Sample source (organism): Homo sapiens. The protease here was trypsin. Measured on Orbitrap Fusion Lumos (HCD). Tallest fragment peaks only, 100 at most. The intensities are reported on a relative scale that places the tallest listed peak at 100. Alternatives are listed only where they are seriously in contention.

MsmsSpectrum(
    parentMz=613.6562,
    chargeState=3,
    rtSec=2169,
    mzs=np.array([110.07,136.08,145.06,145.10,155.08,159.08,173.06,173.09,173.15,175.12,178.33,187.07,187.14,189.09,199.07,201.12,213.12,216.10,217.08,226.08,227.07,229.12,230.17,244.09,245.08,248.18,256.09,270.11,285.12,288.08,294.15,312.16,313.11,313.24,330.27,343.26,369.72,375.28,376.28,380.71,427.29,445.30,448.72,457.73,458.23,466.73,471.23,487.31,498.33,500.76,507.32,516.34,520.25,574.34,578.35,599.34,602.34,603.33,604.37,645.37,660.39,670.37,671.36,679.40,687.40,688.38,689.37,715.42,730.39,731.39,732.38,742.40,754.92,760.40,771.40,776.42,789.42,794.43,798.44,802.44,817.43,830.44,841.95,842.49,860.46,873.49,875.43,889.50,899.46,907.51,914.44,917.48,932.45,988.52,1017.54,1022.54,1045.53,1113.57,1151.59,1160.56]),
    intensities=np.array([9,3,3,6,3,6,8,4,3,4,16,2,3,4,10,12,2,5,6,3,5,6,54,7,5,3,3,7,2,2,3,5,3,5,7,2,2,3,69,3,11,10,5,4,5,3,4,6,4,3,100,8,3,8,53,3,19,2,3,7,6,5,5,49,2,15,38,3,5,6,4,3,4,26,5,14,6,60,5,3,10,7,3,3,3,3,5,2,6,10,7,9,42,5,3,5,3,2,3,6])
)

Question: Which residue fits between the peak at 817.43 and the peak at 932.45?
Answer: A gap of 115.02 fits aspartate (D), residue mass 115.03.

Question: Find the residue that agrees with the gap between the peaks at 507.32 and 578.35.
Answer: They sit 71.03 apart, and that matches alanine (A) (residue mass 71.04).

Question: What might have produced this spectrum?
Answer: GDASK(+229.16)EDIDTAMK(+229.16)
Confidence in the match: very strong
Other possibilities: nothing close

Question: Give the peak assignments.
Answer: 145.06 -> a2, 145.10 -> int. TA-CO, 155.08 -> int. TA-H2O, 159.08 -> int. AS, 173.06 -> b2, 173.09 -> int. TA, 187.07 -> int. DA, 189.09 -> int. DT-CO, 199.07 -> int. DT-H2O, 201.12 -> int. DI-CO, 216.10 -> a3, 217.08 -> int. DT, 226.08 -> b3-H2O, 227.07 -> int. ED-H2O, 229.12 -> int. DI, 230.17 -> tag ion, 244.09 -> b3, 245.08 -> int. ED, 313.11 -> b4-H2O, 376.28 -> y1, 427.29 -> int. SK(+229.16)-H2O, 445.30 -> int. SK(+229.16), 457.73 -> b7-H2O^2, 466.73 -> b7^2, 487.31 -> int. K(+229.16)E, 498.33 -> int. ASK(+229.16)-H2O, 507.32 -> y2, 516.34 -> int. ASK(+229.16), 574.34 -> int. SK(+229.16)E, 578.35 -> y3, 602.34 -> int. K(+229.16)ED, 645.37 -> int. ASK(+229.16)E, 660.39 -> a5, 670.37 -> b5-H2O, 671.36 -> b5-NH3, 679.40 -> y4, 688.38 -> b5, 689.37 -> int. SK(+229.16)ED, 715.42 -> int. K(+229.16)EDI, 754.92 -> y9^2, 776.42 -> y5-H2O, 789.42 -> y10-H2O^2, 794.43 -> y5, 798.44 -> y10^2, 817.43 -> b6, 889.50 -> y6-H2O, 907.51 -> y6, 914.44 -> b7-H2O, 932.45 -> b7, 1017.54 -> a8, 1022.54 -> y7, 1045.53 -> b8, 1151.59 -> y8, 1160.56 -> b9